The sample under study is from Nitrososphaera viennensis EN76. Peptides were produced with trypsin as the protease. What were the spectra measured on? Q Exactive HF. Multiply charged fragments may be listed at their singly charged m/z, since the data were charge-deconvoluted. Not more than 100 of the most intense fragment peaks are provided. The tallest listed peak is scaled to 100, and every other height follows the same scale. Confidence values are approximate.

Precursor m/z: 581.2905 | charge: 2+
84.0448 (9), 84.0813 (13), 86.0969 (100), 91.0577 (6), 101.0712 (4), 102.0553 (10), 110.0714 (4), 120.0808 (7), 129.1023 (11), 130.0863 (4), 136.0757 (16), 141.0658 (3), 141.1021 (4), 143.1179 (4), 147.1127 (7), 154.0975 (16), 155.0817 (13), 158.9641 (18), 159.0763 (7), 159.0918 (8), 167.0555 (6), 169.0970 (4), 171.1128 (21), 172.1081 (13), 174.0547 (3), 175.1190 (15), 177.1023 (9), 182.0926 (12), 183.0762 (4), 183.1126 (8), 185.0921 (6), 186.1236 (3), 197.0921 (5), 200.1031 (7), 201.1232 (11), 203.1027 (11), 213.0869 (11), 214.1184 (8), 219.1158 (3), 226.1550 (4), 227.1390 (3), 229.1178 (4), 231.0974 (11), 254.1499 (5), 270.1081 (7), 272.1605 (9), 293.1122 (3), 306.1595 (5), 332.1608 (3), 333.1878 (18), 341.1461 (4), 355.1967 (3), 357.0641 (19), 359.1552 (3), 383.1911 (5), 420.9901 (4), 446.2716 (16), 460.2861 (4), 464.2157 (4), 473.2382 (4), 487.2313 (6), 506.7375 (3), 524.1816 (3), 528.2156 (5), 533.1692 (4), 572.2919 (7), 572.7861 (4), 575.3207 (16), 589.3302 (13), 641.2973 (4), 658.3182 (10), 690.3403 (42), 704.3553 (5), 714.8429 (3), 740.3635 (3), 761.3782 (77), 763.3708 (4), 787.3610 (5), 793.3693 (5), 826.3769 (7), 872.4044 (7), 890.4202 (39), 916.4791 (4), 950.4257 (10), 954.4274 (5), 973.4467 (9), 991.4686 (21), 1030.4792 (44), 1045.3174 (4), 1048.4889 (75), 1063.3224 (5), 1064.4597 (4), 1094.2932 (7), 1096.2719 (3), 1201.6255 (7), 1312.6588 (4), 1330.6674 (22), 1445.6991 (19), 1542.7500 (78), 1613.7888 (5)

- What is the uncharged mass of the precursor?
  A neutral mass of 1160.566 Da follows from (m/z − 1.00728) × 2.

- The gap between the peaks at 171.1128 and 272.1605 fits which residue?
  Spacing 101.0477 -> threonine (T), residue mass 101.0477.

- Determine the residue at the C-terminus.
  That is arginine (R).

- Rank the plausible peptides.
  IGTEADELGTR
Assignment confidence: almost certain
Other possibilities: -

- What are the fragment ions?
  y1 175.1190, y3 333.1878, y4 446.2716, y6 690.3403, y7 761.3782, y8 890.4202, y9 991.4686, y10 1048.4889, b2 171.1128, b3 272.1605, y8-H2O 872.4044, y9-H2O²⁺ 487.2313, y10-H2O 1030.4792, b3-H2O 254.1499, b4-H2O 383.1911, a2 143.1179, internal GT-H2O 141.0658, internal GT 159.0763, internal TE-CO 203.1027, internal TE-H2O 213.0869, internal TE 231.0974, internal GTEA 359.1552, imm(E-H2O) 84.0448, imm(L/I) 86.0969, imm(E) 102.0553

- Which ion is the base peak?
  The m/z 86.0969 peak is imm(L/I), meaning the immonium ion of leucine or isoleucine.

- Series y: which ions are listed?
  y1, y3, y4, y6, y7, y8, y9 and y10.